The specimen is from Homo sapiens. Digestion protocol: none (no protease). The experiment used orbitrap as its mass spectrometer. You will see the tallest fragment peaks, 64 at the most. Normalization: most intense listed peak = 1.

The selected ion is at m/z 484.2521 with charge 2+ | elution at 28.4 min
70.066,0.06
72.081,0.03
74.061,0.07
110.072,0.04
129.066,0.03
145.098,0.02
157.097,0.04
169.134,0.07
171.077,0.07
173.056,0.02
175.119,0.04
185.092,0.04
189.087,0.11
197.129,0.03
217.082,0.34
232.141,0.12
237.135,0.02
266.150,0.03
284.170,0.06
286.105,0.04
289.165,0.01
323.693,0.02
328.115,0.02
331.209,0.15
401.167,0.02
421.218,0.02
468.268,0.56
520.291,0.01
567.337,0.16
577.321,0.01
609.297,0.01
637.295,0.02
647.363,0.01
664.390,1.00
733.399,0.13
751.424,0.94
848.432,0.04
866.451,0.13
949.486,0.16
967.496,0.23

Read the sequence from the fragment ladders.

The neutral mass is 966.490 Da for the 2+ precursor at m/z 484.2521.

y ions: C-terminus first, starting mass water plus a proton (19.018):
y1 175.119: +156.101 = R
y2 232.141: +57.022 = G
y3 331.209: +99.068 = V
y4 468.268: +137.059 = H
y5 567.337: +99.069 = V
y6 664.390: +97.053 = P
y7 751.424: +87.034 = S
y8 866.451: +115.027 = D
Whole peptide (MH+) minus the last y ion: 101.05 = T

b ladder (N-terminus first), start = proton (1.007):
b2 217.082: +216.075 = perhaps C + L/I, or D + T, or E + S (order unknown)
b4 401.167: +184.085 = perhaps P + S (order unknown)
b6 637.295: +236.128 = perhaps H + V (order unknown)
Last b -> MH+ - H2O (whole peptide): 312.19 = a gap consistent with R + R

The sequence assigned to this spectrum is TDSPVHVGR, and its computed mass is 966.488 Da.

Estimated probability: 0.99
Ions assigned:
175.119,y1
232.141,y2
331.209,y3
468.268,y4
567.337,y5
284.170,y5^2+
664.390,y6
751.424,y7
866.451,y8
217.082,b2
401.167,b4
637.295,b6
647.363,y6-NH3
848.432,y8-H2O
286.105,b3-H2O
74.061,a1
189.087,a2
609.297,a6
967.496,parent
157.097,int. VG
169.134,int. PV-CO
185.092,int. SP
197.129,int. PV
237.135,int. VH
421.218,int. SPVH
70.066,imm(P)
72.081,imm(V)
110.072,imm(H)